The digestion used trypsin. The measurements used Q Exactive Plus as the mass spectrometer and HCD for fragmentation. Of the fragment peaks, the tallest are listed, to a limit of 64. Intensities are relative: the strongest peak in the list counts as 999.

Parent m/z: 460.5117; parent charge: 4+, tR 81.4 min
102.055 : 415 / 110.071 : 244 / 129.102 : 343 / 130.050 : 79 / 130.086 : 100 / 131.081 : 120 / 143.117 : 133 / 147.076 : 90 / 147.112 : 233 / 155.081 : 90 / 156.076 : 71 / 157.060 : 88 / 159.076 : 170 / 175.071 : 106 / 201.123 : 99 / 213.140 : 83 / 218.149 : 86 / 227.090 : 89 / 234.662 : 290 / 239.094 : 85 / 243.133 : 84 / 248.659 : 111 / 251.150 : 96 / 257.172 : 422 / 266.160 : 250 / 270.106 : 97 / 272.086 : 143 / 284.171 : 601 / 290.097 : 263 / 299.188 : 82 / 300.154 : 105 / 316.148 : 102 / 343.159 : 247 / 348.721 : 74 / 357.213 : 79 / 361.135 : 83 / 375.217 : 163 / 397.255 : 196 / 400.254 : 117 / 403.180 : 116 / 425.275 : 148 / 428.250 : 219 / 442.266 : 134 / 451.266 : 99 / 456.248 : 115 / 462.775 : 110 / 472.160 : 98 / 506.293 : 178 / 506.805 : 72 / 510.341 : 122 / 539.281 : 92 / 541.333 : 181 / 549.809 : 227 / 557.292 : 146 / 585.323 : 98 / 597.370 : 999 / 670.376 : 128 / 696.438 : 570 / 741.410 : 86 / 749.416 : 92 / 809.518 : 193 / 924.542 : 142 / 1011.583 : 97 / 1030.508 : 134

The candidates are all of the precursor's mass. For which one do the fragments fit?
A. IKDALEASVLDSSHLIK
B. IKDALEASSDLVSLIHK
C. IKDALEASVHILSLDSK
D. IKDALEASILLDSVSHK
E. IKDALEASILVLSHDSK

Answer: B
The matched b and y ions number 13 for A, 21 for B, 10 for C, 11 for D and 10 for E.

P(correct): 99%
Interpreted peaks: 102.055 immonium E, 110.071 immonium H, 129.102 y1-H2O, 130.086 y1-NH3, 131.081 int(AS-CO), 147.076 int(SS-CO), 147.112 y1, 157.060 int(SS-H2O), 159.076 int(AS), 175.071 int(SS), 201.123 int(SL), 243.133 int(LE), 251.150 int(IH), 266.160 y2-H2O, 272.086 int(SSD-H2O), 284.171 y2, 290.097 int(SSD), 299.188 y5++, 300.154 int(DAL), 316.148 int(SDL), 348.721 y6++, 357.213 b3, 361.135 int(ASSD), 397.255 y3, 400.254 a4, 403.180 int(SSDL), 428.250 b4, 451.266 int(SLIH), 456.248 p-NH3++++, 462.775 y8++, 506.293 y9++, 510.341 y4, 541.333 b5, 549.809 y10++, 585.323 y11++, 597.370 y5, 670.376 b6, 696.438 y6, 741.410 b7, 809.518 y7, 924.542 y8, 1011.583 y9, 1030.508 b10